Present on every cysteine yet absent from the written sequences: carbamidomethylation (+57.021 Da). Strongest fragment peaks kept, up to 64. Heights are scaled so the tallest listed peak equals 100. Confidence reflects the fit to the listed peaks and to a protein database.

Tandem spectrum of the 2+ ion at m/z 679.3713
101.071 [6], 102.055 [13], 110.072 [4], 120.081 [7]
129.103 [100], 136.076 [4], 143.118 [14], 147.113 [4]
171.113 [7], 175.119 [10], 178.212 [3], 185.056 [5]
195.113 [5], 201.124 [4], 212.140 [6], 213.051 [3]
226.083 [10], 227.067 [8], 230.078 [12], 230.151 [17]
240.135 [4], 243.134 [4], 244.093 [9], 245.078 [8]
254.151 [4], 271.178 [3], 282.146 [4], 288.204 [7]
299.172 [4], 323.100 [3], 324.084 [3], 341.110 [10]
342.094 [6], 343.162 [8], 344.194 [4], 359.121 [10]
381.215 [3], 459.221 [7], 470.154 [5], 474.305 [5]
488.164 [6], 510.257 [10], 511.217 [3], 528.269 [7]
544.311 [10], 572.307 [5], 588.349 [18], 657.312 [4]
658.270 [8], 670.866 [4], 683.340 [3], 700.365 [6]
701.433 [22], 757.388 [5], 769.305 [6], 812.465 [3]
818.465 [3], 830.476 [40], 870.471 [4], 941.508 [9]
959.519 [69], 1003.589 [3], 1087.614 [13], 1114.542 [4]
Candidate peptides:
1. [+42.0106]-EVKEEVDLLNK (90%)
PTMs: acetylation on the N-terminus; Elemental formula: C59H100N14O22; Monoisotopic mass: 1356.7137 Da; Precursor error: +10.6 ppm; Explained intensity: 51%; Measured neutral mass: 1356.728 Da; Residues the ladder does not order: E1-V2, V6-N10
Assignments:
129.103	y1-H2O
959.519	y8
830.476	y7
701.433	y6
102.055	immonium E
1087.614	y9
544.311	y9 2+
510.257	b4-H2O
941.508	y8-H2O
528.269	b4
670.866	precursor-NH3 2+
657.312	b5
243.134	a2
147.113	y1
812.465	y7-H2O
381.215	b3-H2O

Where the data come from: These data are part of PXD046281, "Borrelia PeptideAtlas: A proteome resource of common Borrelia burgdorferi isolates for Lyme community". Species: Borreliella burgdorferi. Sample details: run type: fraction series; strain: B31-5A4; extract: total proteome, high pH reversed-phase fractionation; fraction: fraction 11.